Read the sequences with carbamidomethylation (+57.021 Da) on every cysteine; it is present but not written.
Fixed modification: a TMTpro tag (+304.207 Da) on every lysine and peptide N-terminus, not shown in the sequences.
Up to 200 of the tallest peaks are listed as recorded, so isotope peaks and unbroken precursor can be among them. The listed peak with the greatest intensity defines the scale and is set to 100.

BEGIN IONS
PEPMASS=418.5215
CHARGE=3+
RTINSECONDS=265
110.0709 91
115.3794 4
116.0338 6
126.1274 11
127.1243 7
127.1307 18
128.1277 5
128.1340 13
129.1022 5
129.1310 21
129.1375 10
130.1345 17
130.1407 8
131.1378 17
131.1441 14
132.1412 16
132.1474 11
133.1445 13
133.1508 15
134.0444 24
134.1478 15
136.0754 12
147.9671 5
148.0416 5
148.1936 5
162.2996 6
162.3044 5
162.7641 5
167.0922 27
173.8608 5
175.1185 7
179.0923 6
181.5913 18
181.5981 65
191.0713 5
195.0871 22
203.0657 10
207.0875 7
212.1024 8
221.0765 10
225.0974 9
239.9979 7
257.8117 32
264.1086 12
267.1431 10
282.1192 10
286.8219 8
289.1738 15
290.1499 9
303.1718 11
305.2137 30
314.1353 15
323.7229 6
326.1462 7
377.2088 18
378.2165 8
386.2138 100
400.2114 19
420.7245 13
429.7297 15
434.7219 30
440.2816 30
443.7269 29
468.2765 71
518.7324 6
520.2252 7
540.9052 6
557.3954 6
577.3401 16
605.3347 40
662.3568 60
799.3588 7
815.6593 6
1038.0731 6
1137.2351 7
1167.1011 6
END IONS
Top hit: YHGHSM(+15.99)SD (99%)
Modified residues: oxidation on M6 | Monoisotopic mass: 1252.5467 Da | Precursor neutral mass: 1252.543 Da | Termini: one end was not made by the enzyme
Peak assignments:
- 221.0765: y2
- 468.2765: b1
- 605.3347: b2
- 303.1718: b2²⁺
- 662.3568: b3
- 400.2114: b4²⁺
- 443.7269: b5²⁺
- 116.0338: y1-H2O
- 203.0657: y2-H2O
- 434.7219: b5-H2O²⁺
- 440.2816: a1
- 577.3401: a2
- 167.0922: HG-CO internal
- 195.0871: HG internal
- 207.0875: HS-H2O internal
- 225.0974: HS internal
- 264.1086: GHS-H2O internal
- 282.1192: GHS internal
- 110.0709: H immonium
- 136.0754: Y immonium
- 305.2137: tag ion
- 126.1274: reporter ion
- 127.1243: reporter ion
- 127.1307: reporter ion
- 128.1277: reporter ion
- 128.1340: reporter ion
- 129.1310: reporter ion
- 129.1375: reporter ion
- 130.1345: reporter ion
- 130.1407: reporter ion
- 131.1378: reporter ion
- 131.1441: reporter ion
- 132.1412: reporter ion
- 132.1474: reporter ion
- 133.1445: reporter ion
- 133.1508: reporter ion
- 134.1478: reporter ion

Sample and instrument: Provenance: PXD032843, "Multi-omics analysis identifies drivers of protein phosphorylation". The sample was obtained from Mus musculus. Sample conditions: strain: Collaborative Cross strains (mixed in multiplex); material: heart; treatment: fasted 6 hours; extract: Fe-NTA phosphopeptide enrichment; multiplexed samples: male and female mice of 58 Collaborative Cross strains plus pooled reference. For digestion, trypsin was used. Fragmentation | HCD.